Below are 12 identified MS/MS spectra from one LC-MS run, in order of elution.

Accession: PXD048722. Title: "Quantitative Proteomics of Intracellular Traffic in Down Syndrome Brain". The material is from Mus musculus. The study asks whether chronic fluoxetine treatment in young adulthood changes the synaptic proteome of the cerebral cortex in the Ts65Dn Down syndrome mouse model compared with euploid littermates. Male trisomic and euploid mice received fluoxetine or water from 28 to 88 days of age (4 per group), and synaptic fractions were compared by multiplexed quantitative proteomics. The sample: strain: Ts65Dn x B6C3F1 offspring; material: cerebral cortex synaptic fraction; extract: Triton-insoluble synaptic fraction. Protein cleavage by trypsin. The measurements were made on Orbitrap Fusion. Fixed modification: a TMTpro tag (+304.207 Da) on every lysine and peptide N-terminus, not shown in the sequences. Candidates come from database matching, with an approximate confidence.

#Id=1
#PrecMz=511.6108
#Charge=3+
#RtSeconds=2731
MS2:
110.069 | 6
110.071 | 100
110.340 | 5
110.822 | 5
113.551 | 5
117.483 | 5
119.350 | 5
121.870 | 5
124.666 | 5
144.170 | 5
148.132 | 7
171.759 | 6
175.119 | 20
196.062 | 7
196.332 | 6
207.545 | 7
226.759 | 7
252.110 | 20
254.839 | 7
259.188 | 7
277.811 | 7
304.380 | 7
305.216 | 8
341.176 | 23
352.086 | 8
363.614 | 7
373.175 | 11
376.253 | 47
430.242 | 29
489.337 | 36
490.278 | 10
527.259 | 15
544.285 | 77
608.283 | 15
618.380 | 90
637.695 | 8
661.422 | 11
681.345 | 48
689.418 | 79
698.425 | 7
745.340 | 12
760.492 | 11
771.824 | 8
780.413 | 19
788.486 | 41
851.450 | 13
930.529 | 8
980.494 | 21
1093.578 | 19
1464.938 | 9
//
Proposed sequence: AIEAVHNTAM(ox)R
P(correct): 99%
Other candidates: none found
Marked peaks:
  110.071 immonium H
  175.119 y1
  252.110 internal-HN
  305.216 intact tag
  341.176 y6-CH4SO(2+)
  373.175 y6(2+)
  376.253 b1
  430.242 y4-CH4SO
  489.337 b2
  490.278 parent-CH4SO(3+)
  544.285 y5-CH4SO
  608.283 y5
  618.380 b3
  661.422 a4
  681.345 y6-CH4SO
  689.418 b4
  745.340 y6
  760.492 a5
  780.413 y7-CH4SO
  788.486 b5
  851.450 y8-CH4SO
  980.494 y9-CH4SO
  1093.578 y10-CH4SO

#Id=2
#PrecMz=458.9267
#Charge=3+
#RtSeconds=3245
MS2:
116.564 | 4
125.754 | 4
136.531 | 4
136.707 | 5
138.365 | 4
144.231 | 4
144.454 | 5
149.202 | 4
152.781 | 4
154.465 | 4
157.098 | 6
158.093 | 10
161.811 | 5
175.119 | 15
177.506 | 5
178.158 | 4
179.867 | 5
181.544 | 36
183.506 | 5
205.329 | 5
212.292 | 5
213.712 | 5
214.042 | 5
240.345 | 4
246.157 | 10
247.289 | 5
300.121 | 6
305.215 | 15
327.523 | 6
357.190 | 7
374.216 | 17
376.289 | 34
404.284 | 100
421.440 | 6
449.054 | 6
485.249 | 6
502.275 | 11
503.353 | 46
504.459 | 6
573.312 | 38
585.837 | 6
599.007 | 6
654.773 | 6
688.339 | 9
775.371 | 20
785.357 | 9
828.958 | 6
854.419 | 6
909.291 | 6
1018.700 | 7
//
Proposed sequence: VVPSDAQQAR
P(correct): 99%
Other candidates: none found
Marked peaks:
  158.093 y1-NH3
  175.119 y1
  246.157 y2
  300.121 internal-PSD
  305.215 intact tag
  357.190 y3-NH3
  374.216 y3
  376.289 a1
  404.284 b1
  485.249 y4-NH3
  502.275 y4
  503.353 b2
  573.312 y5
  688.339 y6
  775.371 y7
  854.419 y8-H2O

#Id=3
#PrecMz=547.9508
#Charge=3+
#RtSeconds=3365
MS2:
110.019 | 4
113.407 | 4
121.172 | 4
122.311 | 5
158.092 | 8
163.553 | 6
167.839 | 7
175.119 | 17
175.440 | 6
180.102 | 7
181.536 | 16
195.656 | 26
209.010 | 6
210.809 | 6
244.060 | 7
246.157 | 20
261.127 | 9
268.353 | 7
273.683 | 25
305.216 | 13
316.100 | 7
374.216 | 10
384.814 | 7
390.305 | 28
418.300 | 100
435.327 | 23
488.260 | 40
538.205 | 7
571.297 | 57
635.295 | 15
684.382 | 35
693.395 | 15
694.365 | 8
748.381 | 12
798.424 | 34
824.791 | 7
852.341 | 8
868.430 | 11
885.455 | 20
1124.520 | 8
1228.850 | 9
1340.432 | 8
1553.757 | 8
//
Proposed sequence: IQM(ox)SNLM(ox)NQAR
P(correct): 99%
Other candidates: none found
Marked peaks:
  158.092 y1-NH3
  175.119 y1
  246.157 y2
  305.216 intact tag
  374.216 y3
  390.305 a1
  418.300 b1
  488.260 y4
  571.297 y5-CH4SO
  635.295 y5
  684.382 y6-CH4SO
  693.395 b3
  748.381 y6
  798.424 y7-CH4SO
  885.455 y8-CH4SO

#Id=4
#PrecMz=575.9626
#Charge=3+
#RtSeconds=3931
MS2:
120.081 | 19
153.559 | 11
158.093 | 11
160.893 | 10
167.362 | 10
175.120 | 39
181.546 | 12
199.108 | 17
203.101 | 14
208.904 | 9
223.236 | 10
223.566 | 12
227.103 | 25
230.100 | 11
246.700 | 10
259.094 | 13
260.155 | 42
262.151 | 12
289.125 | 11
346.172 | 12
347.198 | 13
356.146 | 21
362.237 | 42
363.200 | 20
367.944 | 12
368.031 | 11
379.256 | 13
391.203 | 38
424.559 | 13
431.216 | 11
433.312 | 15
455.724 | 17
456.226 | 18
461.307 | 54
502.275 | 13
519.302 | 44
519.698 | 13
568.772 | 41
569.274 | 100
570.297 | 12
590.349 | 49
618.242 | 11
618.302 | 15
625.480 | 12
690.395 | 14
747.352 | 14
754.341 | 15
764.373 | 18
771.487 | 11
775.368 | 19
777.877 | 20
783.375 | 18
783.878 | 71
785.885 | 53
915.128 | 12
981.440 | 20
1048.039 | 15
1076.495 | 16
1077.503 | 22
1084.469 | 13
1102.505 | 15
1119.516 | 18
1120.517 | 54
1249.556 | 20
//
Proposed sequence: GVEPEEFDRTSR
P(correct): 99%
Other candidates: none found
Marked peaks:
  120.081 immonium F
  158.093 y1-NH3
  175.120 y1
  260.155 y4(2+)
  262.151 y2
  346.172 y3-NH3
  356.146 internal-EPE
  362.237 b1
  363.200 y3
  391.203 y6(2+)
  433.312 a2
  455.724 y7(2+)
  456.226 y7(2+) M+1
  461.307 b2
  502.275 y4-NH3
  519.302 y4
  568.772 y9(2+)
  590.349 b3
  618.242 internal-PEEFD
  764.373 y6-NH3
  1119.516 y9-NH3

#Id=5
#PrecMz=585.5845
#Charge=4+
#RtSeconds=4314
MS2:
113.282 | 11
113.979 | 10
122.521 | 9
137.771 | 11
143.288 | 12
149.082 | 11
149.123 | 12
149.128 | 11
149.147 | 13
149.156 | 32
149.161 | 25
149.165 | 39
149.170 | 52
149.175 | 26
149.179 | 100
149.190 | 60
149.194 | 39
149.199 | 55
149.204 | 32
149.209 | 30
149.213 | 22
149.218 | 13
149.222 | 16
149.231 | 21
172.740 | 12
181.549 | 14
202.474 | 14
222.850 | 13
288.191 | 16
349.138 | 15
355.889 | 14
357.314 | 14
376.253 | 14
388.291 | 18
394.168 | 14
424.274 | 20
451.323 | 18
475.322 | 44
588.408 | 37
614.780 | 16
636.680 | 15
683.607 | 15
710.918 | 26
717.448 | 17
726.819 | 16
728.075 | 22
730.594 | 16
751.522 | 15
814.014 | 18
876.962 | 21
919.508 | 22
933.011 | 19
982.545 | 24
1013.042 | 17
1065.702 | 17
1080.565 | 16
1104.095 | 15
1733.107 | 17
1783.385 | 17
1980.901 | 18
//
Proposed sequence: AVIESDEEQGRTLRK
P(correct): 90%
Other candidates: none found
Marked peaks:
  376.253 b1
  451.323 y1
  475.322 b2
  588.408 b3
  710.918 y9(2+)
  717.448 b4
  919.508 b6
  933.011 y13(2+)
  982.545 y14(2+)

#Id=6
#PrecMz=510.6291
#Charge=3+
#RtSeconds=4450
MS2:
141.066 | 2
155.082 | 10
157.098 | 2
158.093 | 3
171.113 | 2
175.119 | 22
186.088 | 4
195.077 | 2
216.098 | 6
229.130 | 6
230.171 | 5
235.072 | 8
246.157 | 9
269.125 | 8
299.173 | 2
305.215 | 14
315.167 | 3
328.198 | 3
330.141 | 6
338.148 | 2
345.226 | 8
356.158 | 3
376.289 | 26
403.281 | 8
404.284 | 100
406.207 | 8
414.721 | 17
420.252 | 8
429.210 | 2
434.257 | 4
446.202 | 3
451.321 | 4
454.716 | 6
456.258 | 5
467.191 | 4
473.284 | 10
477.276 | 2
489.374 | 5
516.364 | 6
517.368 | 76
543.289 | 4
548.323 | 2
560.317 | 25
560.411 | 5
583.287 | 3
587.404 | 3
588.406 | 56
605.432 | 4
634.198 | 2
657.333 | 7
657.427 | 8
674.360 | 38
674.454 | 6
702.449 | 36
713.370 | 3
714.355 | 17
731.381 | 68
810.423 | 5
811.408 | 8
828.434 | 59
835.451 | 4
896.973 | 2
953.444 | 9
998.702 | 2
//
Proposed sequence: VLANPGNSQVAR
P(correct): 99%
Other candidates: none found
Marked peaks:
  155.082 internal-PG
  158.093 y1-NH3
  171.113 internal-VA
  175.119 y1
  186.088 internal-AN
  216.098 internal-SQ
  229.130 y2-NH3
  246.157 y2
  269.125 internal-NPG
  299.173 internal-LAN
  305.215 intact tag
  315.167 internal-SQV
  328.198 y3-NH3
  330.141 internal-NSQ
  345.226 y3
  356.158 internal-PGNS
  376.289 a1
  404.284 b1
  406.207 y8-NH3(2+)
  414.721 y8(2+)
  429.210 internal-NSQV
  456.258 y4-NH3
  473.284 y4
  489.374 a2
  517.368 b2
  543.289 y5-NH3
  560.317 y5
  560.411 a3
  583.287 internal-PGNSQV
  588.406 b3
  657.333 y6-NH3
  674.360 y6
  674.454 a4
  702.449 b4
  713.370 y7-H2O
  714.355 y7-NH3
  731.381 y7
  810.423 y8-H2O
  811.408 y8-NH3
  828.434 y8

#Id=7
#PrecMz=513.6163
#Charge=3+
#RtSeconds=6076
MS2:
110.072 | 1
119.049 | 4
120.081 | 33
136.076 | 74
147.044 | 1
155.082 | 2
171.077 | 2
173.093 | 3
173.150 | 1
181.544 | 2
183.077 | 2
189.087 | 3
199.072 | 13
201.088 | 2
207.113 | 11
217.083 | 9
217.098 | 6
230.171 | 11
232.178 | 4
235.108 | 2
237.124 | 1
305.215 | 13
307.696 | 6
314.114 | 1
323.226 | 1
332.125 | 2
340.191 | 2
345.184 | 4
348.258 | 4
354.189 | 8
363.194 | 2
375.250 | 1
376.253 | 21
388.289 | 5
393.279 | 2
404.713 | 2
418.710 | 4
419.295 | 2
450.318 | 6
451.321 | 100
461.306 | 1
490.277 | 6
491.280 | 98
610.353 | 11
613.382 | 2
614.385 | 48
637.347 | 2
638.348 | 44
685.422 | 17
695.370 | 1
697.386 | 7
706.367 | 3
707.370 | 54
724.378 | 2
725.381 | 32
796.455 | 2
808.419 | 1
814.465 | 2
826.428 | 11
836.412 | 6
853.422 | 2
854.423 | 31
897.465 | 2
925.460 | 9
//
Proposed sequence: ADFSEAYK
P(correct): 99%
Other candidates: none found
Marked peaks:
  120.081 immonium F
  136.076 immonium Y
  173.093 internal-EA-CO
  183.077 internal-EA-H2O
  189.087 internal-SE-CO
  199.072 internal-SE-H2O
  201.088 internal-EA
  207.113 internal-FS-CO
  217.083 internal-SE
  217.098 internal-FS-H2O
  235.108 internal-FS
  305.215 intact tag
  307.696 y2(2+)
  348.258 a1
  376.253 b1
  451.321 y1
  491.280 b2
  610.353 a3
  614.385 y2
  638.348 b3
  685.422 y3
  697.386 a4
  707.370 b4-H2O
  725.381 b4
  796.455 y4-H2O
  814.465 y4
  826.428 a5
  836.412 b5-H2O
  854.423 b5
  897.465 a6
  925.460 b6

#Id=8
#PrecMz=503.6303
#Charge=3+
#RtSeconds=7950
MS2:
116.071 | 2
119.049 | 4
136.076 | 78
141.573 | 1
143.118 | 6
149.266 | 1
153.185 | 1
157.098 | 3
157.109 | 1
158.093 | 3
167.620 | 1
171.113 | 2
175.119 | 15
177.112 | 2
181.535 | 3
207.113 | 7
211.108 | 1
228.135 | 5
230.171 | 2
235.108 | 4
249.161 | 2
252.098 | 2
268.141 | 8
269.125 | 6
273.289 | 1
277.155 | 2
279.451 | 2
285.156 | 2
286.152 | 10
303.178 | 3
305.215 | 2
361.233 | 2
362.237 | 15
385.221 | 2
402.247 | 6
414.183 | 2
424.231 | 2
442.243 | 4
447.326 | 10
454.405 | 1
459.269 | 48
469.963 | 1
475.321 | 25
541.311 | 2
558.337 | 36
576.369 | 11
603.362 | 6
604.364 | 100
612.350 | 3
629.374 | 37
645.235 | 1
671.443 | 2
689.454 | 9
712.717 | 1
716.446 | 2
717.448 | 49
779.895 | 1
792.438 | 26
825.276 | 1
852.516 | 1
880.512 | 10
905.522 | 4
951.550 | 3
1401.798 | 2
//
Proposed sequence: GIEIYAVGVQR
P(correct): 99%
Other candidates: none found
Marked peaks:
  136.076 immonium Y
  143.118 internal-AV-CO
  157.098 internal-VG
  157.109 y1-H2O
  158.093 y1-NH3
  171.113 internal-AV
  175.119 y1
  207.113 internal-YA-CO
  228.135 internal-VQ
  235.108 internal-YA
  249.161 internal-IY-CO
  277.155 internal-IY
  285.156 internal-GVQ
  286.152 y2-NH3
  303.178 y2
  305.215 intact tag
  362.237 b1
  385.221 y3-NH3
  402.247 y3
  442.243 y4-NH3
  447.326 a2
  459.269 y4
  475.321 b2
  541.311 y5-NH3
  558.337 y5
  576.369 a3
  604.364 b3
  612.350 y6-NH3
  629.374 y6
  689.454 a4
  717.448 b4
  792.438 y7
  852.516 a5
  880.512 b5
  905.522 y8
  951.550 b6

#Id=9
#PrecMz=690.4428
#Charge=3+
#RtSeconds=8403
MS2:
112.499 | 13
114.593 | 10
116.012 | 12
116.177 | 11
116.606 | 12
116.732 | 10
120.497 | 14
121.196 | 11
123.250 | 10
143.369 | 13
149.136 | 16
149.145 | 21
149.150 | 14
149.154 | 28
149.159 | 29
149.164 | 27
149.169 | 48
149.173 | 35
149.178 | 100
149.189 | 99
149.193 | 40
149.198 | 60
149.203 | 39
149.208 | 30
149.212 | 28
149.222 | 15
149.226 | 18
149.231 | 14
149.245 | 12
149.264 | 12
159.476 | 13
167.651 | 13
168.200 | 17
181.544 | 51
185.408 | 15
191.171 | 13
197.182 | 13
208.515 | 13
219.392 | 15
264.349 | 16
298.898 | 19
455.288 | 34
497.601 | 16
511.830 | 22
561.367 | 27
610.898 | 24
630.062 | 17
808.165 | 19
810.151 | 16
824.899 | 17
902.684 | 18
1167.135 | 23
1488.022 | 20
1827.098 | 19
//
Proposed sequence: GKDIVVLGVEK
P(correct): 90%
Other candidates: none found
Marked peaks:
  455.288 b3(2+)
  511.830 b4(2+)
  561.367 b5(2+)
  610.898 b6(2+)

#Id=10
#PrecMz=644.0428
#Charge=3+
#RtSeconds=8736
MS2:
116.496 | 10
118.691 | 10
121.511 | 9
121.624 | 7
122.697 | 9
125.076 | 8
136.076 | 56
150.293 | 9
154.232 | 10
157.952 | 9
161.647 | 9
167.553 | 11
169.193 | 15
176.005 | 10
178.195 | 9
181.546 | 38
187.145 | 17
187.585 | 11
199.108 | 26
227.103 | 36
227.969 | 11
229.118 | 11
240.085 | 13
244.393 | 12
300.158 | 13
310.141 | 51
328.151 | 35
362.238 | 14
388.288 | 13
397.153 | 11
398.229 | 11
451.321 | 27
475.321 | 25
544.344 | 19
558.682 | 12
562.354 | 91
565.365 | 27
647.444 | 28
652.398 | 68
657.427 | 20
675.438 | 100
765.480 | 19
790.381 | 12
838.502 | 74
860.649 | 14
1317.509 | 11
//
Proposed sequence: GISIYPETLSNK
P(correct): 99%
Other candidates: none found
Marked peaks:
  136.076 immonium Y
  199.108 internal-PE-CO
  227.103 internal-PE
  310.141 internal-PET-H2O
  328.151 internal-PET
  362.238 b1
  451.321 y1
  475.321 b2
  544.344 b3-H2O
  562.354 b3
  565.365 y2
  647.444 a4
  652.398 y3
  657.427 b4-H2O
  675.438 b4
  765.480 y4
  838.502 b5

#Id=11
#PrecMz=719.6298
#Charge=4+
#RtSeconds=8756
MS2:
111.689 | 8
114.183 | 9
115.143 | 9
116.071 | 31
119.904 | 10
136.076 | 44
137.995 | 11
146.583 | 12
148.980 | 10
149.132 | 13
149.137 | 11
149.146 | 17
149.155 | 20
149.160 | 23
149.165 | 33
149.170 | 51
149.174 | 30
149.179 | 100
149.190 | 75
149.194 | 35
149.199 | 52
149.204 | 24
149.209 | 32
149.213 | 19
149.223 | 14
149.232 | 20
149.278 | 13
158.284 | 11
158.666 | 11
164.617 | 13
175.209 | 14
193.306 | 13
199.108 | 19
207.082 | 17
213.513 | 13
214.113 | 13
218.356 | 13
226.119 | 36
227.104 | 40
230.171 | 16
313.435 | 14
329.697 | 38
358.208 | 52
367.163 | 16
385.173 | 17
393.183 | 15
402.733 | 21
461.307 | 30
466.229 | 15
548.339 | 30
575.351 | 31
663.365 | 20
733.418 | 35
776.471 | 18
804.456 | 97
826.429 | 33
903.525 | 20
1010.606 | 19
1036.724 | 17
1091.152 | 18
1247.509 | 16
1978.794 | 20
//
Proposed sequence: GVNTGAVGSYIYDKDPEGTVQP
P(correct): 90%
Other candidates: none found
Marked peaks:
  116.071 y1
  136.076 immonium Y
  226.119 y2-H2O
  227.104 y2-NH3
  385.173 internal-PEGT
  461.307 b2
  575.351 b3
  663.365 internal-DKD
  733.418 b5
  804.456 b6
  826.429 internal-YDKD
  903.525 b7

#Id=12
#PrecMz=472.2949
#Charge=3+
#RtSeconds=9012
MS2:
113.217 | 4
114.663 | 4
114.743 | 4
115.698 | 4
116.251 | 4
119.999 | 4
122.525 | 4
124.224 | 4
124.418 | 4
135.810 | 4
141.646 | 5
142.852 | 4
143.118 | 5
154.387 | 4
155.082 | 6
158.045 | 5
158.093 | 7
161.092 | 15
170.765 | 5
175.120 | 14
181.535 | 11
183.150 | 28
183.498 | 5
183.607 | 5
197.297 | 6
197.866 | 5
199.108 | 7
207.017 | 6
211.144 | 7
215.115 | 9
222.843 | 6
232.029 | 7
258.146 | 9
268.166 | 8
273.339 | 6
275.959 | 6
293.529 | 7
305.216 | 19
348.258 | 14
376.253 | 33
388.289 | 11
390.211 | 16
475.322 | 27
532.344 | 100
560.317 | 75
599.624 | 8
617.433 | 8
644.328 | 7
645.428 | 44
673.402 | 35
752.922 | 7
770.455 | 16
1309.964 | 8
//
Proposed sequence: AVGLPLGLSAGR
P(correct): 99%
Other candidates: none found
Marked peaks:
  158.093 y1-NH3
  175.120 y1
  183.150 internal-LP-CO
  211.144 internal-LP
  215.115 y2-NH3
  258.146 internal-GLS
  268.166 internal-GLP
  305.216 intact tag
  348.258 a1
  376.253 b1
  390.211 y4
  475.322 b2
  532.344 b3
  560.317 y6
  617.433 a4
  645.428 b4
  673.402 y7
  770.455 y8